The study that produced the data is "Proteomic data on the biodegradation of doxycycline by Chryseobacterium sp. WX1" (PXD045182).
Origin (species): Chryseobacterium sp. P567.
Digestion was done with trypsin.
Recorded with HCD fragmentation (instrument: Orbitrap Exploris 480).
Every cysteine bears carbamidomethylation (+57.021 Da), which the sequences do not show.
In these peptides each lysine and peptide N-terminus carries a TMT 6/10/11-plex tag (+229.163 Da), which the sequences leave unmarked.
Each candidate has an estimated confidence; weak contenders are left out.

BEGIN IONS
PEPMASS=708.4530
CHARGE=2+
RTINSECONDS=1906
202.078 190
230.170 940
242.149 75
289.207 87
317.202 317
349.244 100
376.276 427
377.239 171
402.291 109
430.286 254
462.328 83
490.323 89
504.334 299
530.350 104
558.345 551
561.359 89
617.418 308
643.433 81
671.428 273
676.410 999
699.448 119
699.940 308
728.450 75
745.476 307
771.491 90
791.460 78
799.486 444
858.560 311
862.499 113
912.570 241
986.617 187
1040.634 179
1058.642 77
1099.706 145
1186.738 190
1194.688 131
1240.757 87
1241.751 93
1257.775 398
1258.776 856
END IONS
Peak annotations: 376.276 -> y1 +K; 504.334 -> y2 +Q; 617.418 -> y3 +L; 745.476 -> y4 +Q; 858.560 -> y5 +L; 986.617 -> y6 +Q; 1099.706 -> y7 +L; 317.202 -> b1 +S; 430.286 -> b2 +L; 558.345 -> b3 +Q; 671.428 -> b4 +L; 799.486 -> b5 +Q; 912.570 -> b6 +L; 1040.634 -> b7 +Q; 728.450 -> y4-NH3; 289.207 -> a1; 402.291 -> a2; 530.350 -> a3; 643.433 -> a4; 771.491 -> a5; 699.448 -> prec-H2O++; 699.940 -> prec-NH3++; 242.149 -> internal LQ; 230.170 -> whole tag
Proposed sequence: SLQLQLQK 0.99
Mods: only the fixed ones | Calculated mass: 1414.8913 Da | Share of listed intensity explained: 62% | Backbone bonds with an ion: 7 of 7 | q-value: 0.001 | From protein: TIR domain-containing protein (SAMN05421785_101667, A0A1N7KQS3) | Protein positions: 19-26 | Measured neutral mass: 1414.891 Da | Order not shown by the fragments: none